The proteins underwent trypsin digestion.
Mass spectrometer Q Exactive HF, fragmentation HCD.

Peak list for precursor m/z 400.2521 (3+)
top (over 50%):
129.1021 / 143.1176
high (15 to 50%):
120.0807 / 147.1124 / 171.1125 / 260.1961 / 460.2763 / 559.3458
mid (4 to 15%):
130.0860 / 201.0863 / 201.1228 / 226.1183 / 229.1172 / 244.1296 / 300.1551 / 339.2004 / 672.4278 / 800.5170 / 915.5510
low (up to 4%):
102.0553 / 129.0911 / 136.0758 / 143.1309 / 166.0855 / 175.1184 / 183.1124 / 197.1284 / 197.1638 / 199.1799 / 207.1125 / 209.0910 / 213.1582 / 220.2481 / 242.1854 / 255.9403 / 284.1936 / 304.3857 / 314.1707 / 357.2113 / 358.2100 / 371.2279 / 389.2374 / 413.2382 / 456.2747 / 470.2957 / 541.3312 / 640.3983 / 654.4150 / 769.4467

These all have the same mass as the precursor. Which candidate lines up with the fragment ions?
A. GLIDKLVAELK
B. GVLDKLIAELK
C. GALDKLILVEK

Choice A, GLIDKLVAELK.

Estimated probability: 0.99
Peak assignments: Imm-E at 102.0553; y1-H2O at 129.1021; y1-NH3 at 130.0860; a2 at 143.1176; y1 at 147.1124; b2 at 171.1125; int AE at 201.0863; int ID-CO at 201.1228; int LV at 213.1582; int ID at 229.1172; y2-H2O at 242.1854; int DK at 244.1296; y2 at 260.1961; b3 at 284.1936; int VAE at 300.1551; int AEL at 314.1707; int IDK at 357.2113; y3-H2O at 371.2279; y3 at 389.2374; int LVAE at 413.2382; y4 at 460.2763; int LIDK at 470.2957; y5-H2O at 541.3312; y5 at 559.3458; b6 at 640.3983; y6-H2O at 654.4150; y6 at 672.4278; y7 at 800.5170; y8 at 915.5510